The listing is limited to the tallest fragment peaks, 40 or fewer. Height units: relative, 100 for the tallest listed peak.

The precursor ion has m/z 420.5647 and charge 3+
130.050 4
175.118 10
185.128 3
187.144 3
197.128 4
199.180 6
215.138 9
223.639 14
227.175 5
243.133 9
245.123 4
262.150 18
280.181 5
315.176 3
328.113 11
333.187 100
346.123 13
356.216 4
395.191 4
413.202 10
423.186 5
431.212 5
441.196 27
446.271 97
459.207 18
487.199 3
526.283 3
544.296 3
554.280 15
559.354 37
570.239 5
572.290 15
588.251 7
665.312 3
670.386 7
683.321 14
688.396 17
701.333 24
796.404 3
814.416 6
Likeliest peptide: EDTLIEILASR [99%]
PTMs: none
Molecular formula: C54H94N14O20
Mass error: -3.7 ppm
Cleavages seen: 8 of 10
Protein's organism: Homo sapiens
Measured neutral mass: 1258.672 Da
Residues whose order the peaks leave open: E1-T3
Fragment matches: 175.118 = y1+, 185.128 = internal-LA, 187.144 = internal-TL-CO, 197.128 = internal-TL-H2O, 199.180 = internal-LI-CO, 215.138 = internal-TL, 223.639 = y4++, 227.175 = internal-LI, 243.133 = internal-IE, 245.123 = y2-NH3+, 262.150 = y2+, 280.181 = y5++, 315.176 = y3-H2O+, 328.113 = b3-H2O+, 333.187 = y3+, 346.123 = b3+, 356.216 = internal-LIE, 431.212 = a4+, 441.196 = b4-H2O+, 446.271 = y4+, 459.207 = b4+, 544.296 = a5+, 554.280 = b5-H2O+, 559.354 = y5+, 572.290 = b5+, 670.386 = y6-H2O+, 683.321 = b6-H2O+, 688.396 = y6+, 701.333 = b6+, 796.404 = b7-H2O+, 814.416 = b7+

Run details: Species of origin: Homo sapiens. Fragmented using HCD.